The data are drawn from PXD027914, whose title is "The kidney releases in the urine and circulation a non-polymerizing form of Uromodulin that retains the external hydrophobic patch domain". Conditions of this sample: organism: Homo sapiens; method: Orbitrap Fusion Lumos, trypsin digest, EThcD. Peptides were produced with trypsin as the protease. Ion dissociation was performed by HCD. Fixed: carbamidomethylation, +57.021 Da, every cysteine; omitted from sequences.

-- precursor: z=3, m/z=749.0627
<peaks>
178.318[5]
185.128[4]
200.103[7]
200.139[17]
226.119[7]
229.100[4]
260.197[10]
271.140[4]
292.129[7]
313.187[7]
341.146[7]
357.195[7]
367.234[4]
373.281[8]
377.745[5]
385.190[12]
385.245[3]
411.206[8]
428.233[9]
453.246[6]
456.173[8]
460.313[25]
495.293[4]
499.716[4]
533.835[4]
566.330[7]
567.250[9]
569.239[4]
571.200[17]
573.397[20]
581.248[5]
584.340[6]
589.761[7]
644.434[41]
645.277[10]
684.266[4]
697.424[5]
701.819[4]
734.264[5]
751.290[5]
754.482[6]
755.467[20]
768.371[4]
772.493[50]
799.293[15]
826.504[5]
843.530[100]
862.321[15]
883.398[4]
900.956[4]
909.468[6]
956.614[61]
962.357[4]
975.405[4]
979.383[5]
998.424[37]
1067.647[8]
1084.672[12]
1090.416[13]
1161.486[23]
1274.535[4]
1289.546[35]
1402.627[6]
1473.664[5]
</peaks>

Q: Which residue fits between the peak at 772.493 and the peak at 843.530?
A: The distance between the peaks is 71.037, which fits the residue mass of alanine (A), 71.037.

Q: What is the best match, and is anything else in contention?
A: AKPMPQDDDYQLAQALSLLK
Confidence in the match: 90%
Other possibilities: -

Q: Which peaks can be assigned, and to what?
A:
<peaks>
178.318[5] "?"
185.128[4] "int LA"
200.103[7] "int AQ"
200.139[17] "b2"
226.119[7] "int PQ"
229.100[4] "int PM"
260.197[10] "y2"
271.140[4] "int AQA"
292.129[7] "int YQ"
313.187[7] "int QLA"
341.146[7] "int PQD"
357.195[7] "int KPM"
367.234[4] "?"
373.281[8] "y3"
377.745[5] "y7-H2O²⁺"
385.190[12] "?"
385.245[3] "int ALSL"
411.206[8] "b4-NH3"
428.233[9] "b4"
453.246[6] "?"
456.173[8] "int PQDD"
460.313[25] "y4"
495.293[4] "?"
499.716[4] "b9²⁺"
533.835[4] "y10-H2O²⁺"
566.330[7] "?"
567.250[9] "?"
569.239[4] "int PMPQD"
571.200[17] "int PQDDD"
573.397[20] "y5"
581.248[5] "b10²⁺"
584.340[6] "?"
589.761[7] "?"
644.434[41] "y6"
645.277[10] "b11²⁺"
684.266[4] "int PMPQDD"
697.424[5] "?"
701.819[4] "b12²⁺"
734.264[5] "int PQDDDY"
751.290[5] "?"
754.482[6] "y7-H2O"
755.467[20] "y7-NH3"
768.371[4] "b7"
772.493[50] "y7"
799.293[15] "?"
826.504[5] "y8-NH3"
843.530[100] "y8"
862.321[15] "?"
883.398[4] "b8"
900.956[4] "y16-NH3²⁺"
909.468[6] "y16²⁺"
956.614[61] "y9"
962.357[4] "?"
975.405[4] "?"
979.383[5] "?"
998.424[37] "b9"
1067.647[8] "y10-NH3"
1084.672[12] "y10"
1090.416[13] "?"
1161.486[23] "b10"
1274.535[4] "?"
1289.546[35] "b11"
1402.627[6] "b12"
1473.664[5] "b13"
</peaks>

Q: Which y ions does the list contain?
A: y2, y3, y4, y5, y6, y7, y8, y9, y10 and y16.

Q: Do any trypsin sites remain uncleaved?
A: No missed cleavages.